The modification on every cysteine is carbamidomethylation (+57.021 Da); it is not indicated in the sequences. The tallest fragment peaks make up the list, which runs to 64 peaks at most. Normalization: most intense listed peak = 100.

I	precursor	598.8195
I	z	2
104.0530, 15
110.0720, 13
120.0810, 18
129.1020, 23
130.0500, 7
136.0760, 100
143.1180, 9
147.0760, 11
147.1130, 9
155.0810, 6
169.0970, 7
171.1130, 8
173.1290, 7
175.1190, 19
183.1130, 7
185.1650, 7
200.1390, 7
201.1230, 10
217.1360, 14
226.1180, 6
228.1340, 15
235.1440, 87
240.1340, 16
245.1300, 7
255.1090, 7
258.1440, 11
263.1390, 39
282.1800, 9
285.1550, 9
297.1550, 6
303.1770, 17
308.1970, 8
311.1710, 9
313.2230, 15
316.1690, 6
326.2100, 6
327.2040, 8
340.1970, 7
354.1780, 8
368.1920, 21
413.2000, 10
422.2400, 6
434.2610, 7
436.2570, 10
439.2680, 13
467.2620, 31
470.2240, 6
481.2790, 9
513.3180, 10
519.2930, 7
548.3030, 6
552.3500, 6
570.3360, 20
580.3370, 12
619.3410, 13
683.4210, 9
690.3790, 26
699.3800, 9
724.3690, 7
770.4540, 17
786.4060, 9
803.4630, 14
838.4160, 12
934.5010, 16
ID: YVMLAANSTVK
Est. probability: 99%
Close rivals: none
PTMs: none; Calculated monoisotopic mass: 1195.6271 Da; Intensity explained: 41%; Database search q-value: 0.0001; Protein: DNA topoisomerase I (NCU09118, V5IQ16); Location: 507-517; Precursor neutral mass: 1195.624 Da
Annotated peaks:
| m/z | ion |
|---|---|
| 136.0760 | Imm-Y |
| 235.1440 | a2 |
| 263.1390 | b2 |
| 690.3790 | y7 |
| 129.1020 | y1-H2O |
| 934.5010 | y9 |
| 104.0530 | Imm-M |
| 803.4630 | y8 |
| 619.3410 | y6 |
| 147.1130 | y1 |
| 245.1300 | b2-H2O |
| 434.2610 | y4 |
| 316.1690 | internal-MLA |
| 548.3030 | y5 |

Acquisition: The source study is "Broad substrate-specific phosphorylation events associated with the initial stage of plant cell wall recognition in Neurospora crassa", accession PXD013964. Sampled organism(s): Neurospora crassa. Sample details: strain: FGSC 2489; genotype: wild type; medium: Vogel's salts, pre-grown on 2% sucrose; treatment: glucomannodextrins; dose: 2 mM; time: 2 minute. Enzymatic digestion was performed using trypsin. Instrument used: Q Exactive.